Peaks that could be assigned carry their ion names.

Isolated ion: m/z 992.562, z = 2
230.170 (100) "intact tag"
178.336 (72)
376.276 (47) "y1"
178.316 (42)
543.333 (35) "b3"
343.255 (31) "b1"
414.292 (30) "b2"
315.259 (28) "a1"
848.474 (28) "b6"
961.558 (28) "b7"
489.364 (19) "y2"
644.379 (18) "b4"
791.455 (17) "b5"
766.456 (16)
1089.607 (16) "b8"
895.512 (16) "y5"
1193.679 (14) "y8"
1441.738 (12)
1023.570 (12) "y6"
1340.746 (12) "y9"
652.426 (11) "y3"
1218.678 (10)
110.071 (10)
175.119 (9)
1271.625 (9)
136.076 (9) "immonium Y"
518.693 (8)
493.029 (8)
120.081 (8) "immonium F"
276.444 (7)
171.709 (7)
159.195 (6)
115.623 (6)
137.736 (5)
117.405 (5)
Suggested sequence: (tmt)-IAETFGLQENYIK(tmt) [99%]
Elemental formula: C86[13C]8H148N18[15N]2O26 | Monoisotopic mass: 1983.1083 Da | Share of listed intensity explained: 67% | Bond coverage: 11 of 12 | Protein: NEDD8 ultimate buster 1 (NUB1, Q9Y5A7) | Residues: 116-128 | Species: Homo sapiens | Neutral mass: 1983.109 Da | Residues whose order the peaks leave open: E9-N10

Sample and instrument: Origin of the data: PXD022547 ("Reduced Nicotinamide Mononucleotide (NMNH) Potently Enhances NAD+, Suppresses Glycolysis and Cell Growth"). The sample analysed here came from Homo sapiens. Sample details: material: cultured cells. Cleaved with trypsin. Spectra from Orbitrap Fusion Lumos, fragmentation method HCD.